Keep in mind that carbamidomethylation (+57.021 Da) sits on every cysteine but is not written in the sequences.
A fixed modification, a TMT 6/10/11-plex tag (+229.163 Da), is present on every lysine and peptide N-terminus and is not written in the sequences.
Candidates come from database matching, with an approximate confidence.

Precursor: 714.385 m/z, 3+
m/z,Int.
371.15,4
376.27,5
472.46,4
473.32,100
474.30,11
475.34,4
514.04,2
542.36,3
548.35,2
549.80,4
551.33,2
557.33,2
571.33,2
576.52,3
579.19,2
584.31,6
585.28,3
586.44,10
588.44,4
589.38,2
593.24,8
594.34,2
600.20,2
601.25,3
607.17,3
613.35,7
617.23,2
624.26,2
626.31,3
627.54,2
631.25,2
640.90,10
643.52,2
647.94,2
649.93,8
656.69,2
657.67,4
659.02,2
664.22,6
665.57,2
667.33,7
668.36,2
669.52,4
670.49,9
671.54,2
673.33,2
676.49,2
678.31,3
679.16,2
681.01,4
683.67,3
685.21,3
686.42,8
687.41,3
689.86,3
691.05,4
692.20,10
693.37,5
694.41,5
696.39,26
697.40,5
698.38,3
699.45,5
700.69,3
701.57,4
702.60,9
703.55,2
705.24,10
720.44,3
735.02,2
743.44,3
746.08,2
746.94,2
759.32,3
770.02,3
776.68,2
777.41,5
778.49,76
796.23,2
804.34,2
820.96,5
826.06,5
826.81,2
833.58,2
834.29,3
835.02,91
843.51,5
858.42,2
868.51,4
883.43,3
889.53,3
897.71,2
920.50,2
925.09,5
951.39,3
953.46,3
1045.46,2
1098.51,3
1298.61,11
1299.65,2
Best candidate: MLSENFM(ox)SLQEIPK
Confidence in the match: 0.99
Other candidates: nothing close
Elemental formula: C89[13C]8H159N19[15N]2O28S2
Explained intensity: 36%
Cleavages seen: 7 of 13
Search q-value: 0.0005
Protein's organism: Homo sapiens
Observed mass: 2140.133 Da
Order taken from the database: M1-N5, S8-L9, Q10-E11
Peak annotations:
473.32 → y2
778.49 → b11(2+)
1298.61 → b9
640.90 → b9-18(2+)
586.44 → y3
705.24 → b10-18(2+) or b10-17(2+)
376.27 → y1
843.51 → y5
951.39 → b6
1098.51 → b7
804.34 → b5
1299.65 → b9 iso1

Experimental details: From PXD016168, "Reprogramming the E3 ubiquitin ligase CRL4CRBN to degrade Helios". Species sampled: Homo sapiens. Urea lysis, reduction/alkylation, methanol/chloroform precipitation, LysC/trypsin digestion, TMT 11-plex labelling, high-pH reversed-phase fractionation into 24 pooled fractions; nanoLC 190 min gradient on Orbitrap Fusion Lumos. Conditions of this sample: run type: fraction series; strain: Jurkat; material: cells; health: T-cell acute lymphoblastic leukemia cell line; time: 4 hours; tmt channels: vehicle (DMSO) x3, ALV1 1 µM, ALV2 1 µM; fraction: 2. The proteins had been digested by trypsin. How were the spectra acquired? On Orbitrap Fusion Lumos, using CID. MS2 resolution: low (0.5 m/z tolerance).